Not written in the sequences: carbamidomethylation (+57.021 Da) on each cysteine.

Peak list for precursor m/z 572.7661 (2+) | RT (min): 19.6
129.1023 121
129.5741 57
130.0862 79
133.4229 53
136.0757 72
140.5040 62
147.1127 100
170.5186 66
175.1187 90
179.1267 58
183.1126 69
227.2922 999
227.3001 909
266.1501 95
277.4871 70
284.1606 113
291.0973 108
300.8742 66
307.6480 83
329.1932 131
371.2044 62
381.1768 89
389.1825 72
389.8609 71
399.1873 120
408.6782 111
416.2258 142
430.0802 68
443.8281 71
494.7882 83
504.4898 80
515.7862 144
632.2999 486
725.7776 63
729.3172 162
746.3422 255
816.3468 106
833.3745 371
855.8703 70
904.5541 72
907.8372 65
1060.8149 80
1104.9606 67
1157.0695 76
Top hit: [Gln->pyro-Glu]-QSISNSESGPR
Match confidence: 0.99
Mods: cyclisation to pyroglutamate on the N-terminus; Calculated mass: 1143.5156 Da; Share of listed intensity explained: 31%; Backbone bonds with an ion: 6 of 10; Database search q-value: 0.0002; Source protein: NADPH oxidase 2 (CYBB, P04839); Position in protein: 549-559; Species: Homo sapiens
Peak labels:
y1 175.1187
a3 284.1606
y6-H2O 2+ 307.6480
y3 329.1932
b4-H2O 381.1768
b4 399.1873
y8-NH3 2+ 408.6782
y4 416.2258
y6 632.2999
y7 746.3422
y8 833.3745

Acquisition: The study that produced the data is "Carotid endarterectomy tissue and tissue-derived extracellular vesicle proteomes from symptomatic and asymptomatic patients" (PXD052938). The sample derives from Homo sapiens. Carotid endarterectomy specimens from symptomatic and asymptomatic patients were dissected into the maximally diseased plaque zone and adjacent marginal zones. Extracellular vesicles were isolated from each region and profiled by label-free proteomics alongside a subset of intact tissues. The aim is to see how the plaque vesicle proteome differs by symptom status and tissue region. The protease here was trypsin. The measurements used Orbitrap Exploris 480 as the mass spectrometer and HCD for fragmentation.